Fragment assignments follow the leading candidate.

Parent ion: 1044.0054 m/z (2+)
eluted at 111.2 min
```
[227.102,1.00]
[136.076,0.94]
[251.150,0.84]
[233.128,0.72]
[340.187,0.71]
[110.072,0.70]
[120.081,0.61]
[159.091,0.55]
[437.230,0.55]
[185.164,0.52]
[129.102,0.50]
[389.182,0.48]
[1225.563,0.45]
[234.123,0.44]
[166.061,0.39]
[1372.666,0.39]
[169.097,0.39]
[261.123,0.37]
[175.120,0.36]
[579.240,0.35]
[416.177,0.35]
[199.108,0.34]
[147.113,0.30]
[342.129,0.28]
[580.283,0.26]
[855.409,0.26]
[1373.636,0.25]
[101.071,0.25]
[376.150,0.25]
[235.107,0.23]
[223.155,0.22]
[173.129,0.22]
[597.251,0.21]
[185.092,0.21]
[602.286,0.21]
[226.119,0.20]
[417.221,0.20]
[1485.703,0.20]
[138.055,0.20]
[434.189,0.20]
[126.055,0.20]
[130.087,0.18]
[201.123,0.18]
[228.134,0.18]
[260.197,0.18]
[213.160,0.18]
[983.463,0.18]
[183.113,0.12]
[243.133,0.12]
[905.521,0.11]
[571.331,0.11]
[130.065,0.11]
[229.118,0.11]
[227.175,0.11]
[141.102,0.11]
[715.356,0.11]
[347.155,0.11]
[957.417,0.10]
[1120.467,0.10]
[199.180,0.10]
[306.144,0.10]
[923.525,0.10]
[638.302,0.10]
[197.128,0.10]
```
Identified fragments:
175.120	y1
417.221	y3
580.283	y4
855.409	y6
983.463	y7
1225.563	y9
1372.666	y10
1485.703	y11
602.286	b5
715.356	b6
235.107	a2
340.187	int PEL
342.129	int DPE
101.071	Q immonium
120.081	F immonium
136.076	Y immonium
Proposed sequence: FDPELLFNQQFQYQNR - almost certain
Mods: none
Molecular formula: C96H135N25O28
Theoretical neutral mass: 2085.9908 Da
Precursor error: +2.6 ppm
Explained intensity: 29%
Backbone bonds with an ion: 8 of 15
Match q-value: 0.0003
Species: Mus musculus

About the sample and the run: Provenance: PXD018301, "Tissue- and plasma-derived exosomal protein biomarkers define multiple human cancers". The study covers Homo sapiens and Mus musculus. Recorded for this sample: strain: Pan02 (pancreatic cancer cell line); material: exosomes from cell culture supernatant; extract: sequential ultracentrifugation, tryptic digest. Digested with trypsin. Fragmented by HCD.